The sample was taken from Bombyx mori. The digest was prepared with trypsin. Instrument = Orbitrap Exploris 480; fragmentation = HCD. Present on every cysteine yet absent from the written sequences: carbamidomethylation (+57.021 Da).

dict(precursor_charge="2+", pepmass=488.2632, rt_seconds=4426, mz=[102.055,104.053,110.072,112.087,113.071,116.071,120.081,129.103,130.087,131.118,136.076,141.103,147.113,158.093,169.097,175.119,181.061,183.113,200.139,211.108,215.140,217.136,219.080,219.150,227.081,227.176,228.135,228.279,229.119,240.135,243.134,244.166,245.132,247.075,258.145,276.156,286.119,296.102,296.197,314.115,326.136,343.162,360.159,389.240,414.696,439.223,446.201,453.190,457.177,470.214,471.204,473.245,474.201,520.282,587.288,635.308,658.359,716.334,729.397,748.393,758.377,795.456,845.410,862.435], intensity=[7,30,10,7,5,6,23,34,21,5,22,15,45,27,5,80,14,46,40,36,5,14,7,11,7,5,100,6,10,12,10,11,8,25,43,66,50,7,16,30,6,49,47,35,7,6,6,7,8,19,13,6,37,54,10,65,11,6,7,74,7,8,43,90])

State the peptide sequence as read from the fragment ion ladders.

Precursor m/z = 488.2632, charge = 2+, neutral mass = 974.512 Da.

y ladder, read from the C-terminal end, beginning with water plus a proton (19.018):
y1 147.113: +128.095 = K
y2 276.156: +129.043 = E
y3 389.240: +113.084 = L/I
y4 520.282: +131.042 = M
y5 635.308: +115.026 = D
y6 748.393: +113.085 = L/I
y7 862.435: +114.042 = N
Subtract the last y ion from the whole peptide (MH+): 113.08 = L/I

We read the b series from the N-terminus, starting from a proton (1.007):
b2 228.135: +227.128 = a gap (could be A + R, or L/I + N, or Q + V, in either order)
b(n) 587.288: +359.153 = a gap of unknown composition
Step from the last b ion to MH+ less water: 370.22 = a gap of unknown composition

Answer: the peptide is INIDMIEK, with calculated mass 974.511 Da. Telling L from I takes more than these masses.

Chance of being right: 99%
Peaks accounted for:
| m/z | ion |
|---|---|
| 228.135 | b_2+ |
| 862.435 | y_7+ |
| 748.393 | y_6+ |
| 276.156 | y_2+ |
| 635.308 | y_5+ |
| 520.282 | y_4+ |
| 343.162 | internal-NID |
| 360.159 | internal-IDM |
| 147.113 | y_1+ |
| 845.410 | y_7-NH3+ |
| 258.145 | y_2-H2O+ |
| 200.139 | a_2+ |
| 474.201 | internal-NIDM |
| 211.108 | b_2-NH3+ |
| 389.240 | y_3+ |
| 129.103 | y_1-H2O+ |
| 104.053 | immonium M |
| 247.075 | internal-DM |
| 130.087 | y_1-NH3+ |
| 217.136 | internal-MI-CO |
| 587.288 | b_5+ |
| 243.134 | internal-IE |
| 229.119 | internal-ID |
| 245.132 | internal-MI |
| 102.055 | immonium E |
| 219.080 | internal-DM-CO |
| 439.223 | b_4-NH3+ |
| 473.245 | internal-IDMI |
| 215.140 | internal-IE-CO |